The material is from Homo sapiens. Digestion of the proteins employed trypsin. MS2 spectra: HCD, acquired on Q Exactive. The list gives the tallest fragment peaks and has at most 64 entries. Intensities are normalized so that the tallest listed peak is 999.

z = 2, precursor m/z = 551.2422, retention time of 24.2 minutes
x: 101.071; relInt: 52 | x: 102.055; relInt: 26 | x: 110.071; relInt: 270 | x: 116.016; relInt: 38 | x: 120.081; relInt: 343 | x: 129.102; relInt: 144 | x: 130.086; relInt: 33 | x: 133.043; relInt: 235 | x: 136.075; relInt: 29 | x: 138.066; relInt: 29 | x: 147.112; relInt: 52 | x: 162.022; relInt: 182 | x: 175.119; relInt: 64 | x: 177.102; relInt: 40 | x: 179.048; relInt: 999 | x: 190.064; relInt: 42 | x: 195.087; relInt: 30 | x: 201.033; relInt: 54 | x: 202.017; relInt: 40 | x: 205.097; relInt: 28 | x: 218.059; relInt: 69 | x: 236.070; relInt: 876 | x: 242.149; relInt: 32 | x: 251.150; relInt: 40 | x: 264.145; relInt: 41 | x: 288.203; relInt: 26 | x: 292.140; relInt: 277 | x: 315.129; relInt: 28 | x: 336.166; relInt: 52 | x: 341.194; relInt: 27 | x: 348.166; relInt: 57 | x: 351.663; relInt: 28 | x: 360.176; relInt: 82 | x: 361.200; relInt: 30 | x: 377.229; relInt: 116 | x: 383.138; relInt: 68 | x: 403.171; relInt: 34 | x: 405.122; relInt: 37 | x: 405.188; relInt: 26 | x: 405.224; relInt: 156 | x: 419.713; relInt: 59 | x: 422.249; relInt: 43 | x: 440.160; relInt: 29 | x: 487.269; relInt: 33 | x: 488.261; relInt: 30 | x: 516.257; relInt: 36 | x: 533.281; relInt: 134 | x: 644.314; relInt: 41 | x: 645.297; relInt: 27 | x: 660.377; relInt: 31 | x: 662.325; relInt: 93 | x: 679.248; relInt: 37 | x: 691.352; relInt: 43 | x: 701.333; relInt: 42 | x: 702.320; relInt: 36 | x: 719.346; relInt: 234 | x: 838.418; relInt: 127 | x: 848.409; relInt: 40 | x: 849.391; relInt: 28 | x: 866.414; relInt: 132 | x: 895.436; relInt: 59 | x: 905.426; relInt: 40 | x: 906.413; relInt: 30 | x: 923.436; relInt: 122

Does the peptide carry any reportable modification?
Affirmative: carbamidomethylation on C10.

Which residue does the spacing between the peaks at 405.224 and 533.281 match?
The separation is 128.057, consistent with glutamine (Q) at residue mass 128.059.

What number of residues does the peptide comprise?
Peptide length = 10 residues.

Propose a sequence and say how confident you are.
- PGHLQEGFGC[+57.0215] - high

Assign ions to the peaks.
y_1 +C[+57.0215] at 179.048; y_2 +G at 236.070; y_3 +F at 383.138; y_4 +G at 440.160; b_3 +PGH at 292.140; b_4 +L at 405.224; b_5 +Q at 533.281; b_6 +E at 662.325; b_7 +G at 719.346; b_7++ at 360.176; b_8 +F at 866.414; b_9 +G at 923.436; y_2-H2O at 218.059; y_6-H2O at 679.248; b_5-NH3 at 516.257; b_6-H2O at 644.314; b_6-NH3 at 645.297; b_7-H2O at 701.333; b_7-NH3 at 702.320; b_7-NH3++ at 351.663; b_8-H2O at 848.409; b_8-NH3 at 849.391; b_9-H2O at 905.426; b_9-NH3 at 906.413; a_3 at 264.145; a_4 at 377.229; a_7 at 691.352; a_8 at 838.418; a_9 at 895.436; int. GF-CO at 177.102; int. GH at 195.087; int. GF at 205.097; int. LQ at 242.149; int. HL at 251.150; int. QEG at 315.129; imm. Q at 101.071; imm. E at 102.055; imm. H at 110.071; imm. F at 120.081; imm. C(cam) at 133.043

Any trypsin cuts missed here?
Count: 0.

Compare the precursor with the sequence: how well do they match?
Error in ppm: -1.0 (calculated m/z 551.2427).